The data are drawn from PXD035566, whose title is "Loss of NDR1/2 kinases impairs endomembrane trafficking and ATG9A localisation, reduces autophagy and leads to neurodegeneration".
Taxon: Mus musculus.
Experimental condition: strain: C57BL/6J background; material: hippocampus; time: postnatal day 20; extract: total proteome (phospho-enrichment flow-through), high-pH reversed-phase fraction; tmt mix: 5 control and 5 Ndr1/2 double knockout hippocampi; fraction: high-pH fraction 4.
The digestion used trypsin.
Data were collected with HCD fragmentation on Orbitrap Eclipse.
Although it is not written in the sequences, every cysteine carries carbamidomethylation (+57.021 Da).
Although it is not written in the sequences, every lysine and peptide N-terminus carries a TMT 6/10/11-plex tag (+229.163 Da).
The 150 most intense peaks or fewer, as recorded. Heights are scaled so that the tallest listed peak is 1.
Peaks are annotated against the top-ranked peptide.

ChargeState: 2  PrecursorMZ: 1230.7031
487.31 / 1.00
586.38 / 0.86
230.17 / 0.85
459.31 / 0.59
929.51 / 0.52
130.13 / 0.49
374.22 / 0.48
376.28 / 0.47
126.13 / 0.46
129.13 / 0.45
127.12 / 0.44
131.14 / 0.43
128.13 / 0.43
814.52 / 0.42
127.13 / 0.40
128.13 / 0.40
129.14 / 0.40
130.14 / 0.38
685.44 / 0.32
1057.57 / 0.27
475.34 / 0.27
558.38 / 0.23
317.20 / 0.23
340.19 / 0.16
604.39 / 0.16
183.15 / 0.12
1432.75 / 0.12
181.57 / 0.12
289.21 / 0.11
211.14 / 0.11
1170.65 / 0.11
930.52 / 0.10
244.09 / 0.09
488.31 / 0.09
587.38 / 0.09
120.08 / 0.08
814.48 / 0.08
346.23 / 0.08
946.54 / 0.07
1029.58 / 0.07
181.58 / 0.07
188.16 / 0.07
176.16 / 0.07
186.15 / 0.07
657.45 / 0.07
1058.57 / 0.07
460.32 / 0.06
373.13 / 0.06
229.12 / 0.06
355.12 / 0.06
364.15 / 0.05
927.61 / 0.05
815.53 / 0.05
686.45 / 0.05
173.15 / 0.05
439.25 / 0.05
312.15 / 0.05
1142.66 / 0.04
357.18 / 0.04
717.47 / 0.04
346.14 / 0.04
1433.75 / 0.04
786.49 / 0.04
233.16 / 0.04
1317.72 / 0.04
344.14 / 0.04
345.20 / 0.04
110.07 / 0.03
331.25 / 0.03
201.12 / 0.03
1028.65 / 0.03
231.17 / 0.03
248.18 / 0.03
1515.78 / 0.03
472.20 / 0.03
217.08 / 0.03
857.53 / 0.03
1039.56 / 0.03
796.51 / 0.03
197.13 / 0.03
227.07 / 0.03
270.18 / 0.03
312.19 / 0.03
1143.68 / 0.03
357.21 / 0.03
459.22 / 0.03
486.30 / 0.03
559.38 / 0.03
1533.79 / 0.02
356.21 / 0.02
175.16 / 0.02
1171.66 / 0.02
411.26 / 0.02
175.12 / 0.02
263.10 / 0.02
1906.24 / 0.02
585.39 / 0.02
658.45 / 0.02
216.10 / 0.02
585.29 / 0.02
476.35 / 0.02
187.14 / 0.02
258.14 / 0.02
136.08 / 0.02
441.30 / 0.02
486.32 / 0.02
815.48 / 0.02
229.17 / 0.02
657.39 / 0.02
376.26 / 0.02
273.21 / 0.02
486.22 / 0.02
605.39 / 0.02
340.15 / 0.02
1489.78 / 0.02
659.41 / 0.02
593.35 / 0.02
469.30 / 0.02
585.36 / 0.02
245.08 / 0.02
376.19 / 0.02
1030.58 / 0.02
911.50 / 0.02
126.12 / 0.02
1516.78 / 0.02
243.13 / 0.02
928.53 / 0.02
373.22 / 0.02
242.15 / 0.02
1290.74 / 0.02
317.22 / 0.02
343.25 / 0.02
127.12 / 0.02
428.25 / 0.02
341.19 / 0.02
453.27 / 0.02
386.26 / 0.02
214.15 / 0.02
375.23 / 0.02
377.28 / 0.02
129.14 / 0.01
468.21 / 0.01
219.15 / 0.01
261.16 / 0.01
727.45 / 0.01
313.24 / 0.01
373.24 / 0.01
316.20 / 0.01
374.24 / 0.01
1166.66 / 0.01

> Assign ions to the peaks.
376.28 y1 +K, 475.34 y2 +V, 604.39 y3 +E, 717.47 y4 +L, 814.52 y5 +P, 927.61 y6 +L, 1028.65 y7 +T, 1290.74 y9 +FD, 317.20 b1 +S, 374.22 b2 +G, 487.31 b3 +L, 586.38 b4 +V, 685.44 b5 +V, 929.51 b7 +ED, 1057.57 b8 +Q, 1170.65 b9 +L, 1317.72 b10 +F, 1432.75 b11 +D, 1533.79 b12 +T, 796.51 y5-H2O, 356.21 b2-H2O, 469.30 b3-H2O, 911.50 b7-H2O, 1039.56 b8-H2O, 1515.78 b12-H2O, 289.21 a1, 346.23 a2, 459.31 a3, 558.38 a4, 657.45 a5, 1029.58 a8, 1142.66 a9, 183.15 internal-LP-CO, 201.12 internal-VE-CO, 211.14 internal-LP, 214.15 internal-QL-CO, 216.10 internal-DQ-CO, 217.08 internal-DT, 227.07 internal-ED-H2O, 229.12 internal-VE, 233.16 internal-LF-CO, 242.15 internal-QL, 243.13 internal-LE, 244.09 internal-DQ, 245.08 internal-ED, 261.16 internal-LF, 263.10 internal-FD, 270.18 internal-GLV, 312.19 internal-TLP, 340.19 internal-PLE, 344.14 internal-VED, 346.14 internal-FDT-H2O, 355.12 internal-EDQ-H2O, 357.18 internal-DQL, 364.15 internal-FDT, 373.13 internal-EDQ, 376.19 internal-LFD, 439.25 internal-PLEV, 453.27 internal-LPLE, 472.20 internal-VEDQ, 486.22 internal-EDQL, 120.08 immonium F, 230.17 tag ion, 126.12 tag reporter, 126.13 tag reporter, 127.12 tag reporter, 127.12 tag reporter, 127.13 tag reporter, 128.13 tag reporter, 128.13 tag reporter, 129.13 tag reporter, 129.14 tag reporter, 129.14 tag reporter, 130.13 tag reporter, 130.14 tag reporter, 131.14 tag reporter, 231.17 tag ion isotope, 341.19 internal-PLE isotope, 375.23 b2 isotope, 377.28 y1 isotope, 460.32 a3 isotope, 476.35 y2 isotope, 488.31 b3 isotope, 559.38 a4 isotope, 587.38 b4 isotope, 605.39 y3 isotope, 658.45 a5 isotope, 686.45 b5 isotope, 815.53 y5 isotope, 930.52 b7 isotope, 1030.58 a8 isotope, 1058.57 b8 isotope, 1171.66 b9 isotope, 1433.75 b11 isotope, 1516.78 b12-H2O isotope

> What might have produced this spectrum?
#1 SGLVVEDQLFDTLPLEVK (confidence 0.99)